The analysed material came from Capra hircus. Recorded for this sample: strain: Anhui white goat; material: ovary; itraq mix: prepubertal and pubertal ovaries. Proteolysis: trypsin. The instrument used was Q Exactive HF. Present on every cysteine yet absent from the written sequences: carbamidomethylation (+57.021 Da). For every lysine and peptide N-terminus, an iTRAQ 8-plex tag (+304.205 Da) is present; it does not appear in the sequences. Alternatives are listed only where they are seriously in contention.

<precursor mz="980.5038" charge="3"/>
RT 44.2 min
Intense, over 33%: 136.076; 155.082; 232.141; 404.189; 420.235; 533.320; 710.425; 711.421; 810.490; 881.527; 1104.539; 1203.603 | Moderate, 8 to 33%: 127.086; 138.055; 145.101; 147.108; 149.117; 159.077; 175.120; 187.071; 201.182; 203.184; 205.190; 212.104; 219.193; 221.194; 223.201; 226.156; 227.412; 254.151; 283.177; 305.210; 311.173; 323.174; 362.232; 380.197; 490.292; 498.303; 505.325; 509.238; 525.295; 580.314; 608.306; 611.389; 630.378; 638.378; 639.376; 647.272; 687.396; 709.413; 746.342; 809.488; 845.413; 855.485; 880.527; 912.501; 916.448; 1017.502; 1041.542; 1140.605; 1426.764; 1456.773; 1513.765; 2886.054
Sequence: DIPGPAGEVSAQGPGVVSTAVVQDGN(deam)GR
Certainty: 98%
Calculated mass: 2938.4939 Da | Mass error: -1.5 ppm | Share of listed intensity explained: 52% | Bonds covered: 19 of 27 | Residues the ladder does not order: P5-A6, S10-Q12, G13-V16, Q23-D24, G25-N26
Fragment assignments: internal-PG-CO at 127.09; internal-PG at 155.08; internal-SA at 159.08; y1 at 175.12; internal-GE at 187.07; internal-GPG at 212.10; y2 at 232.14; internal-PGV at 254.15; internal-GPGV at 311.17; internal-PGPA at 323.17; y4 at 404.19; b1 at 420.24; a2 at 505.33; internal-PGPAGE at 509.24; b2 at 533.32; b3 at 630.38; y6 at 647.27; b4 at 687.40; y7 at 746.34; y8 at 845.41; b6 at 855.49; b7 at 912.50; y9 at 916.45; y10 at 1017.50; b8 at 1041.54; y11 at 1104.54; b9 at 1140.61; y12 at 1203.60; b12 at 1426.76; y16 at 1513.77